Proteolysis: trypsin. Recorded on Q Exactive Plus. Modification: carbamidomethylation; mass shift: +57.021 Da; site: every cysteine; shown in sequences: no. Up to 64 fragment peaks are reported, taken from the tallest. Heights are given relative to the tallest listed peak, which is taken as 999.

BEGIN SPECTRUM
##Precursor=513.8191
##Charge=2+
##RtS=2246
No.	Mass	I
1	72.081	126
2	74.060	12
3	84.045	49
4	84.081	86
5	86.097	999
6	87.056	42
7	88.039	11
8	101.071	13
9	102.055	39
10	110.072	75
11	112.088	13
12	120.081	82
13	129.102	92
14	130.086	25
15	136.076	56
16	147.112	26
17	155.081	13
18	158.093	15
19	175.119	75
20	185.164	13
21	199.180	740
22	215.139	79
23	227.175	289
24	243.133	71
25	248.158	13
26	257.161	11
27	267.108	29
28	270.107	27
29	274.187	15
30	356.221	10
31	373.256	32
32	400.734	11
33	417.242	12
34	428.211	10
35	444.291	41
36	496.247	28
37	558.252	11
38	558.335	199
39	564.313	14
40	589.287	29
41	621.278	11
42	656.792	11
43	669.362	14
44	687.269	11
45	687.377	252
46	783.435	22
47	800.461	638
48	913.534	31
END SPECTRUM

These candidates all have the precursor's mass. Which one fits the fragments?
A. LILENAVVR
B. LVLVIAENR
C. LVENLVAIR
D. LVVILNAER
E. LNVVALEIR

Answer: A
Ion types: b and y; matched: 9 for A, 2 for B, 2 for C, 2 for D and 3 for E.

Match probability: 0.99
Peak annotations: 175.119: y1+; 274.187: y2+; 373.256: y3+; 444.291: y4+; 558.335: y5+; 687.377: y6+; 800.461: y7+; 400.734: y7++; 227.175: b2+; 158.093: y1-NH3+; 257.161: y2-NH3+; 669.362: y6-H2O+; 783.435: y7-NH3+; 199.180: a2+; 215.139: internal LE-CO; 243.133: internal LE; 428.211: internal LENA; 72.081: imm. V; 84.045: imm. E-H2O; 86.097: imm. L/I; 87.056: imm. N; 102.055: imm. E; 112.088: imm. R-NH3